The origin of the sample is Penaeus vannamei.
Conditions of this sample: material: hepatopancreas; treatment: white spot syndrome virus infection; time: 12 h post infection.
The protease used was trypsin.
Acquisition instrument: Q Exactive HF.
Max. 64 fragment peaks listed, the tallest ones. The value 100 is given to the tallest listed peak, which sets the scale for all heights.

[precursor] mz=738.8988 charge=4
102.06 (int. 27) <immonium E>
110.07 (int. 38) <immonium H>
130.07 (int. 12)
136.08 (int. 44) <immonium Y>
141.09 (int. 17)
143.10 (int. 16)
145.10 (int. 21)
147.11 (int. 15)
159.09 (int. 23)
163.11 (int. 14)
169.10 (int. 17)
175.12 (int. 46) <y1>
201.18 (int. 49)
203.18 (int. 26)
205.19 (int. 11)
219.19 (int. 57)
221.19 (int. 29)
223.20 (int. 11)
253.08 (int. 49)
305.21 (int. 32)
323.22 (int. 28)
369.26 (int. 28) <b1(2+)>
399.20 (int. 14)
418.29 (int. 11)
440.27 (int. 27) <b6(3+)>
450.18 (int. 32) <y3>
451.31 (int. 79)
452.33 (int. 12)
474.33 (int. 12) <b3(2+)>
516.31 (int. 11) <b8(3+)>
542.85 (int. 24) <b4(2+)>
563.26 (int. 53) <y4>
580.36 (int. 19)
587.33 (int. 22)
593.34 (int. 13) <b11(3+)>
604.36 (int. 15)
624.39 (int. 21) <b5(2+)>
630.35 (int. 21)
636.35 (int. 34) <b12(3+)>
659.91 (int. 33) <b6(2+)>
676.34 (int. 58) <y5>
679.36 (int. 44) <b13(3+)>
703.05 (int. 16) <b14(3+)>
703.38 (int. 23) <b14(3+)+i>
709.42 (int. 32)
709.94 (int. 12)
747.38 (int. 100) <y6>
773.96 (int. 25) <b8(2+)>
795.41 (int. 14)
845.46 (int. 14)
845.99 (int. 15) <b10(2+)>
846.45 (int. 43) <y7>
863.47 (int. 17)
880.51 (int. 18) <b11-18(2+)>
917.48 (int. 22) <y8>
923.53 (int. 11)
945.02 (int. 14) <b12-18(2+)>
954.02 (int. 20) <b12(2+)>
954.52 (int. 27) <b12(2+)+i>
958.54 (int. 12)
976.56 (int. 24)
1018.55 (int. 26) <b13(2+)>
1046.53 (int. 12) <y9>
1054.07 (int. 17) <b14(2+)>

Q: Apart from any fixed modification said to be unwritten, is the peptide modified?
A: Yes, the peptide bears an iTRAQ 8-plex tag on the N-terminus, an iTRAQ 8-plex tag on K1 and carbamidomethylation on C19.

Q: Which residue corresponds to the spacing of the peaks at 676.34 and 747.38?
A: The gap amounts to 71.04; the matching residue is alanine (A) at residue mass 71.04.

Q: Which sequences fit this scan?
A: (+304.21)-K(+304.21)PIHYAVESGSEEAVALLC(+57.02)DR
Match confidence: 99%
Not ruled out: none found